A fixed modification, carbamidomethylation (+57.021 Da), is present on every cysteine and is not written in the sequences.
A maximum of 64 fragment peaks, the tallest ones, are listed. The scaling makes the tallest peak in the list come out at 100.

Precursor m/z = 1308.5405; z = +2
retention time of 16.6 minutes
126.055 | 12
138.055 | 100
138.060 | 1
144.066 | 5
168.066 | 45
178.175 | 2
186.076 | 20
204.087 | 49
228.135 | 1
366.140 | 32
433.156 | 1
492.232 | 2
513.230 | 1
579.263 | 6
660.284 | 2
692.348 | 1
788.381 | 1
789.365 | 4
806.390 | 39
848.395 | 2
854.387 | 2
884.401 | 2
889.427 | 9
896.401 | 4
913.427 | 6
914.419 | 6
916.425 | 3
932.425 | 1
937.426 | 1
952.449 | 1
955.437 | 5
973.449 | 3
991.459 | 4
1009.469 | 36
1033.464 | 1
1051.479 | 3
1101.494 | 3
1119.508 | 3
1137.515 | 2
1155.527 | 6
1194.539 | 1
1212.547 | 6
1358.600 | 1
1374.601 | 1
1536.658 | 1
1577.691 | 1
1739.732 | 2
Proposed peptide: NISSEEK with an N-glycan of about 1810 Da, composition not settled
Conf.: highly likely
Measured neutral mass: 2615.066 Da
Interpreted peaks:
* 138.055 = oxonium HexNAc fragment
* 144.066 = oxonium HexNAc fragment
* 168.066 = oxonium HexNAc-2H2O
* 186.076 = oxonium HexNAc-H2O
* 204.087 = oxonium HexNAc
* 228.135 = b2
* 366.140 = oxonium HexHexNAc
* 433.156 = SSEE internal
* 492.232 = y4
* 513.230 = b5-18
* 579.263 = y5
* 660.284 = b6
* 692.348 = y6
* 806.390 = Y0
* 1009.469 = Y1
* 1155.527 = Y1+Fuc
* 1212.547 = Y2
* 1358.600 = Y2+Fuc
* 1374.601 = Y3
* 1536.658 = Y4

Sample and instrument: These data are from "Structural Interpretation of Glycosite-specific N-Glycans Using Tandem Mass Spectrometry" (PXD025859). The sample: organism: Mus musculus; material: brain; treatment: sialidase. Protease for the digest: trypsin. Which instrument and fragmentation? Orbitrap Fusion Lumos and HCD.